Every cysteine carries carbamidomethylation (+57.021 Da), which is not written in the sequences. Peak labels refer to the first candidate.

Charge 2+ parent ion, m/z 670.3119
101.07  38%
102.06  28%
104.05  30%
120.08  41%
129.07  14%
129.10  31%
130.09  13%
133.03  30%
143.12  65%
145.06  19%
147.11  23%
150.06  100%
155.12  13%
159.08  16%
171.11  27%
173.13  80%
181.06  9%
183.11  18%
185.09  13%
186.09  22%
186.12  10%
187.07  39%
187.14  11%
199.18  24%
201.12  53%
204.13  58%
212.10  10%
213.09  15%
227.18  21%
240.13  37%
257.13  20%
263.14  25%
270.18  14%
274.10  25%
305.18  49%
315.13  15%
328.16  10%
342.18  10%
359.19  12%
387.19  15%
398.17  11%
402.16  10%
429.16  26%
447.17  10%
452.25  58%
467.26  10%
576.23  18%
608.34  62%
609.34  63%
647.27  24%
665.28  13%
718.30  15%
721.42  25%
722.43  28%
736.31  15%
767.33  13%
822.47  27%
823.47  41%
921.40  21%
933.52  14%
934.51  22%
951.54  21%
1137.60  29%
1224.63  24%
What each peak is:
101.07: Q immonium
102.06: a(1)
104.05: M immonium
120.08: F immonium
150.06: y(1)
213.09: b(2)-H2O
257.13: int(AGQ)
263.14: y(2)
270.18: int(VGI)
328.16: int(AAGQ)
342.18: int(GQVG)
429.16: b(4)-H2O
447.17: b(4)
576.23: b(5)-H2O
647.27: b(6)-H2O
665.28: b(6)
718.30: b(7)-H2O
736.31: b(7)
921.40: b(9)
Best match: ETTDFAAGQVGIM [high, 99%]
Calculated monoisotopic mass: 1338.6126 Da; Precursor mass error: -2.5 ppm; Share of listed intensity explained: 28%; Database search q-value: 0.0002; Neutral mass: 1338.609 Da; Cleavage: one end was not made by the enzyme

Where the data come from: Proteolysis was carried out with trypsin. Instrument: Q Exactive HF; fragmentation: HCD.